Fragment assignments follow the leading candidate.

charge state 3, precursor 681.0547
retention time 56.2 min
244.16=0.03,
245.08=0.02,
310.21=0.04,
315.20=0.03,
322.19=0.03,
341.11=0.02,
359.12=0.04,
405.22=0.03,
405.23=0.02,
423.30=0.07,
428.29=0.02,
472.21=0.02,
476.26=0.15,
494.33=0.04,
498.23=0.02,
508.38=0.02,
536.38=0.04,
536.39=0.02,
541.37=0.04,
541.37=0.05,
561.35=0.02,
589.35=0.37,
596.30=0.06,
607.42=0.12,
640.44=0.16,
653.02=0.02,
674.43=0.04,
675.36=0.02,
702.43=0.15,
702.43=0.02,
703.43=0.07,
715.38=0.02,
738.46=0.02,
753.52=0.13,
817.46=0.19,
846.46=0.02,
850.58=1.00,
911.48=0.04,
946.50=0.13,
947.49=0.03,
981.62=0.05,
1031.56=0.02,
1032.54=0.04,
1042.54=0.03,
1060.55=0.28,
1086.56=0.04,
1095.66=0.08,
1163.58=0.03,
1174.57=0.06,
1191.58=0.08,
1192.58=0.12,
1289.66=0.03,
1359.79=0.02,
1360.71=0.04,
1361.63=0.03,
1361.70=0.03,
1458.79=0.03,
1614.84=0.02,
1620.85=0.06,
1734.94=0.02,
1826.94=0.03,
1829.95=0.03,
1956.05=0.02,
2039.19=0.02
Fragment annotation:
mz,ion
244.16,y(2)
245.08,internal DE
310.21,internal PIV
315.20,y(3)
405.22,b(4)
423.30,internal PIVI
428.29,y(4)
472.21,internal IDEN
476.26,b(5)
536.38,internal PIVII
541.37,y(5)
589.35,b(6)
596.30,b(11)++
607.42,internal PIVIIA
640.44,y(6)
674.43,a(7)
702.43,b(7)
753.52,y(7)
817.46,b(8)
850.58,y(8)
946.50,b(9)
981.62,y(9)
1032.54,a(10)
1042.54,b(10)-H2O
1060.55,b(10)
1095.66,y(10)
1174.57,b(11)-NH3
1191.58,b(11)
1192.58,b(11) isotope
What it could be:
1. HGPIALIDENMPIVIIAPK, 0.99
Calculated monoisotopic mass: 2040.1442 Da
Precursor error: -0.9 ppm
Species: Chryseobacterium nematophagum
Neutral mass: 2040.142 Da
Residues the ladder does not order: H1-I4, P18-K19

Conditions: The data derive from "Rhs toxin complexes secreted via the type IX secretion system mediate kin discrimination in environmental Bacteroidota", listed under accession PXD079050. The origin of the sample is Chryseobacterium nematophagum. Conditions of this sample: material: culture supernatant (secreted proteins); time: overnight culture; extract: TCA precipitation. The proteins were cleaved with trypsin. Source instrument: timsTOF HT.